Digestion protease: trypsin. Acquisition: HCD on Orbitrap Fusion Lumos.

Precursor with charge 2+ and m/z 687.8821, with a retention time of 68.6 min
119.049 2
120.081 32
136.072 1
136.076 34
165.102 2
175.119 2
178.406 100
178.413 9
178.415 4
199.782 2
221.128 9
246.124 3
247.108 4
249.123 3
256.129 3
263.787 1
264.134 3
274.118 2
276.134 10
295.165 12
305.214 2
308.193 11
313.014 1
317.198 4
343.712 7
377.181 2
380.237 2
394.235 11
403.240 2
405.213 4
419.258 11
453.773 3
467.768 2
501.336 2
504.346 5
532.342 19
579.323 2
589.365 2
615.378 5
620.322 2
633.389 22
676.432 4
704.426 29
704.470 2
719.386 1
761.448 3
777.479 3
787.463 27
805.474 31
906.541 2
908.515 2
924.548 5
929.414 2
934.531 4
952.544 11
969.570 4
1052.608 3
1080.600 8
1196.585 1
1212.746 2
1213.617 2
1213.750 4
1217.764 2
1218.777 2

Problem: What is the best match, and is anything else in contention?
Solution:
  (tmtpro)-NITATFQYL (almost certain)

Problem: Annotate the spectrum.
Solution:
immonium F: 120.081
immonium Y: 136.076
internal TF-CO: 221.128
internal TF: 249.123
internal FQ: 276.134
y2+: 295.165
whole tag: 305.214
internal TFQ: 377.181
y3-H2O+: 405.213
b1+: 419.258
a2+: 504.346
b2+: 532.342
b3-H2O+: 615.378
b3+: 633.389
a4+: 676.432
b4+: 704.426
a5+: 777.479
b5-H2O+: 787.463
b5+: 805.474
a6+: 924.548
b6-H2O+: 934.531
b6+: 952.544
a7+: 1052.608
b7+: 1080.600